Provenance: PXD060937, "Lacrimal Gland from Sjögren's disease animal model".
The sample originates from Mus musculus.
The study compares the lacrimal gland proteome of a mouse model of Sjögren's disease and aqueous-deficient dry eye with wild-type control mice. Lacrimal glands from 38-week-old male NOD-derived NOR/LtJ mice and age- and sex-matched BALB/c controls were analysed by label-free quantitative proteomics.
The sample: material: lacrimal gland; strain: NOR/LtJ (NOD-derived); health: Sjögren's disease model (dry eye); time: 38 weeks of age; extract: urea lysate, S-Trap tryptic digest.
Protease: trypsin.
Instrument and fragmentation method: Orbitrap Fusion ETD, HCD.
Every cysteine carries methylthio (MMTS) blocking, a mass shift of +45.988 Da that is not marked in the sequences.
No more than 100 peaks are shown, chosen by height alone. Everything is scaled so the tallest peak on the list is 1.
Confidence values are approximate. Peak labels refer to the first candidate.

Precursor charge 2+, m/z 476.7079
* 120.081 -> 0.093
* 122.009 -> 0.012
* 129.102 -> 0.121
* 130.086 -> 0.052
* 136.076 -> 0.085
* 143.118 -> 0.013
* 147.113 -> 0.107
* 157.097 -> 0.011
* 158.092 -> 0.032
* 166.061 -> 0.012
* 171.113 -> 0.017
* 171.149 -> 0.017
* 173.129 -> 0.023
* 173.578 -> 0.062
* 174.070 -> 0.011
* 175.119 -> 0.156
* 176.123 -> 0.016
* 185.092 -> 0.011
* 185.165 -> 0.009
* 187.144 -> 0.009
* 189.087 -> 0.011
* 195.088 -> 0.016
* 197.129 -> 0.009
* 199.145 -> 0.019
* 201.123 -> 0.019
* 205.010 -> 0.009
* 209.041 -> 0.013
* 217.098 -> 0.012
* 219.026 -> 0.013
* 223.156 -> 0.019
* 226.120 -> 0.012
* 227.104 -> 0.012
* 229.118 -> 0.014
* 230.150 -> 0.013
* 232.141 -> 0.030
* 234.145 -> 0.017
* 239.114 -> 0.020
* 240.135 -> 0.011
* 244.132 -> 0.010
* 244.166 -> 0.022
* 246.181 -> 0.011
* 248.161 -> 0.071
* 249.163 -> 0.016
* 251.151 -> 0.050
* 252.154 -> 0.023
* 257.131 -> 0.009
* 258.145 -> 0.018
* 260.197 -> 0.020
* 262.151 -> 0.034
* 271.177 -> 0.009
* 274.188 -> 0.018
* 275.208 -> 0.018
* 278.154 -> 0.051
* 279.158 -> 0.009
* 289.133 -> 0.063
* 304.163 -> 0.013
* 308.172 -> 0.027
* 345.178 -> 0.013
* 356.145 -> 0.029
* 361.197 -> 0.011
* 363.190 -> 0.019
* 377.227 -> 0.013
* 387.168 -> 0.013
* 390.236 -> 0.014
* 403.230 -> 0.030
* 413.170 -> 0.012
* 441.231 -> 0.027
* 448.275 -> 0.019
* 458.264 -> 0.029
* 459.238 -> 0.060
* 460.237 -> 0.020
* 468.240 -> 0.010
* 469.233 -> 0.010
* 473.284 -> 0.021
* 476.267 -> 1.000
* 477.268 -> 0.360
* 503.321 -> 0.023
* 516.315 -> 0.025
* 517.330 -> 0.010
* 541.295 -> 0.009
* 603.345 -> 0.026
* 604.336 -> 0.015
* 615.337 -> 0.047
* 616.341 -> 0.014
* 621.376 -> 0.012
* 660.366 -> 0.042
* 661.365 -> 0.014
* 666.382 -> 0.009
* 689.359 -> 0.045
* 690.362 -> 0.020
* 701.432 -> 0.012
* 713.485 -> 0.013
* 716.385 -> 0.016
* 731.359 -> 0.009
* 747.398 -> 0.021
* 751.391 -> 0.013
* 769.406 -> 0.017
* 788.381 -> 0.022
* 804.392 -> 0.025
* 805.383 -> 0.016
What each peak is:
- y1 +K, 147.113
- y2 +I, 260.197
- y5 +PEE, 615.337
- y5^2, 308.172
- y6 +T, 716.385
- y1-H2O, 129.102
- y1-NH3, 130.086
- b2-H2O, 219.026
- a1, 122.009
- a2, 209.041
- y5 iso1, 616.341
Proposed sequence: CSTPEEIK
Assignment confidence: 90%
Mods: only the fixed ones
Formula: C38H65N9O15S2
Mass error: -3.0 ppm
Cleavages seen: 4 of 7
From protein: Destrin (Dstn, Q9R0P5)
Protein positions: 23-30
Organism: Mus musculus
Precursor neutral mass: 951.401 Da